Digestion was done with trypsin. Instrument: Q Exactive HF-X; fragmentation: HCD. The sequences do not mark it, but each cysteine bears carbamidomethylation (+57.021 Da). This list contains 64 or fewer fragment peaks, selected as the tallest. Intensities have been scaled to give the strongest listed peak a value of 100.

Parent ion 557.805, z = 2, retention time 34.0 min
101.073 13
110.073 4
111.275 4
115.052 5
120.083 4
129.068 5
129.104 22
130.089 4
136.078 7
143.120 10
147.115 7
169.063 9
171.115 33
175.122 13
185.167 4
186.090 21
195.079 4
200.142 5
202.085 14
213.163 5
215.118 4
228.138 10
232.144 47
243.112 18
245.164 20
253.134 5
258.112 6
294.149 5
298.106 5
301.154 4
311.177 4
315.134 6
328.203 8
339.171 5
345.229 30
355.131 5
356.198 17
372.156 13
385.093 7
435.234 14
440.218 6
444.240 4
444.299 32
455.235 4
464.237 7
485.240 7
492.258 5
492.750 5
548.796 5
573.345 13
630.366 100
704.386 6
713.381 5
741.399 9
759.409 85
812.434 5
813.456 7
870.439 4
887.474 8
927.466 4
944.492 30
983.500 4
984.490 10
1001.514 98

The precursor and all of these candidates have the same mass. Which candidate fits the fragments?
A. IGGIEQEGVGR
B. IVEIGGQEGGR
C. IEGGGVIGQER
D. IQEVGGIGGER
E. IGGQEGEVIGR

E.

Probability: 0.99
What each peak is: Imm-Q 101.073, int(GG) 115.052, a(2) 143.120, b(2) 171.115, y(1) 175.122, int(VI-CO) 185.167, int(GQ) 186.090, a(3) 200.142, int(VI) 213.163, y(2)-NH3 215.118, b(3) 228.138, y(2) 232.144, int(GGQ) 243.112, int(QE) 258.112, int(GQE) 315.134, y(3)-NH3 328.203, b(4)-NH3 339.171, y(3) 345.229, b(4) 356.198, int(GGQE) 372.156, y(8)-H2O²⁺ 435.234, y(8)²⁺ 444.240, y(4) 444.299, y(9)-NH3²⁺ 464.237, b(5) 485.240, y(10)-H2O²⁺ 492.258, y(10)-NH3²⁺ 492.750, prec-H2O²⁺ 548.796, y(5) 573.345, y(6) 630.366, y(7)-H2O 741.399, y(7) 759.409, y(8)-NH3 870.439, y(8) 887.474, y(9)-NH3 927.466, y(9) 944.492, y(10)-H2O 983.500, y(10)-NH3 984.490, y(10) 1001.514